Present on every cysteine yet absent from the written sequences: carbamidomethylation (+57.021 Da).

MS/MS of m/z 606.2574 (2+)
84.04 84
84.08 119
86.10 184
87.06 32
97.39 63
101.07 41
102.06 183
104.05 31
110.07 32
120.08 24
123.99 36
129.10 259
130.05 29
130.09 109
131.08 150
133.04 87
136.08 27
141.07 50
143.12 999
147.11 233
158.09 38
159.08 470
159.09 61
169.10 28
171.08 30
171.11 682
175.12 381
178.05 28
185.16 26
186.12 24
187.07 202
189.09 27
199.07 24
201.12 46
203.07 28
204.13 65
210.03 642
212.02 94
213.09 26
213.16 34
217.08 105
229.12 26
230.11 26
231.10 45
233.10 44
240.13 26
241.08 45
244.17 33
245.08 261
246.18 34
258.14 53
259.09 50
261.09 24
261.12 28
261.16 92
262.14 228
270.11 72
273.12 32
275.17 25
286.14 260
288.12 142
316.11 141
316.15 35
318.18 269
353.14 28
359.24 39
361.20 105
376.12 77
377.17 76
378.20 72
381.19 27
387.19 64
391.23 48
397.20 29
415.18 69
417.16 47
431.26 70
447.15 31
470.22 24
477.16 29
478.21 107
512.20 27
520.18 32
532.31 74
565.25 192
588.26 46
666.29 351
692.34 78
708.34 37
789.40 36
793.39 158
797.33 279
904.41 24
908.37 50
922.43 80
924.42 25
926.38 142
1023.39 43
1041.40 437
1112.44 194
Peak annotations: 147.11: y1+ +K, 262.14: y2+ +D, 377.17: y3+ +D, 478.21: y4+ +T, 565.25: y5+ +S, 666.29: y6+ +T, 797.33: y7+ +M, 926.38: y8+ +E, 1041.40: y9+ +D, 1112.44: y10+ +A, 171.11: b2+ +VA, 286.14: b3+ +D, 415.18: b4+ +E, 129.10: y1-H2O+, 130.09: y1-NH3+, 908.37: y8-H2O+, 1023.39: y9-H2O+, 512.20: y9-H2O++, 143.12: a2+, 258.14: a3+, 387.19: a4+, 159.08: int. AD-CO, 171.08: int. TS-H2O, 187.07: int. AD, 189.09: int. TS, 199.07: int. TD-H2O, 217.08: int. TD, 233.10: int. MT, 245.08: int. DE, 261.09: int. EM, 316.11: int. ADE, 376.12: int. DEM, 447.15: int. ADEM, 477.16: int. DEMT, 84.04: Imm-E-H2O, 84.08: Imm-K-NH3, 102.06: Imm-E, 104.05: Imm-M
Interpretation: VADEMTSTDDK
Confidence: confident
Modifications: none | Chemical formula: C47H78N12O23S | Monoisotopic mass: 1210.5023 Da | Explained intensity: 61% | Protein match: Bifunctional purine biosynthesis protein ATIC (PLOB_00023321, A0ABN8RPI5) | Location: 157-167 | Organism: Porites lobata | Observed mass: 1210.500 Da | Stretches of unproven order: none

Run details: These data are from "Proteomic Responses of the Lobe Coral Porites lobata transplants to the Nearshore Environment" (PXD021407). The biological source of the sample is Porites lobata. Digestion enzyme: trypsin. Spectra were recorded on Q Exactive using HCD fragmentation.